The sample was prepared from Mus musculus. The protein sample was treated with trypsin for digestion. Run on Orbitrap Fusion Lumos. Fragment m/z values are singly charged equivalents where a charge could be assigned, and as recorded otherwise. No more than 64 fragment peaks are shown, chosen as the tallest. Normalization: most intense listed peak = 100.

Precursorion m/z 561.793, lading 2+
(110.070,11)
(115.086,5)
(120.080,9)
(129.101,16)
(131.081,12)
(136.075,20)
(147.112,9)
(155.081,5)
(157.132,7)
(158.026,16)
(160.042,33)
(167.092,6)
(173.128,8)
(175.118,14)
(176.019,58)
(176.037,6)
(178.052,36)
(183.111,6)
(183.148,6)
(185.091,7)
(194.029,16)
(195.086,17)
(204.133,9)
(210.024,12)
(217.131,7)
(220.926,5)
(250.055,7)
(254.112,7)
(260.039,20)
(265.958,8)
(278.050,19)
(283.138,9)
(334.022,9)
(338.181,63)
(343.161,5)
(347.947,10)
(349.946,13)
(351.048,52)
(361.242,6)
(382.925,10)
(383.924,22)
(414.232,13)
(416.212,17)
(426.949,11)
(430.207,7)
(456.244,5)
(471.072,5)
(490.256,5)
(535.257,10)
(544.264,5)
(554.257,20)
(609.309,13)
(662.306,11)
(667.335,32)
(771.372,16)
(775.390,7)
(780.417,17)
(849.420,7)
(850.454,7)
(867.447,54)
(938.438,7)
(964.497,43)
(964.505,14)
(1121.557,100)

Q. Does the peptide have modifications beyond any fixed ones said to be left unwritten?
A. Yes. To report: carbamidomethylation on the N-terminus.

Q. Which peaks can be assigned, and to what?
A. 175.118 -> y1 +R; 338.181 -> y2 +Y; 554.257 -> y4 +TD; 667.335 -> y5 +I; 780.417 -> y6 +L; 867.447 -> y7 +S; 964.505 -> y8 +P; 343.161 -> b3 +(+57.02)-TPS; 456.244 -> b4 +L; 131.081 -> a1; 136.075 -> imm Y

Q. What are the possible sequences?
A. (+57.02)-TPSLITDYR (prob. 90%)

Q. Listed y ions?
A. y1, y2, y4, y5, y6, y7 and y8.

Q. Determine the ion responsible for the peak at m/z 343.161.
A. m/z 343.161 is assigned as b3, that is, the first 3 residues (TPS), charge 1+.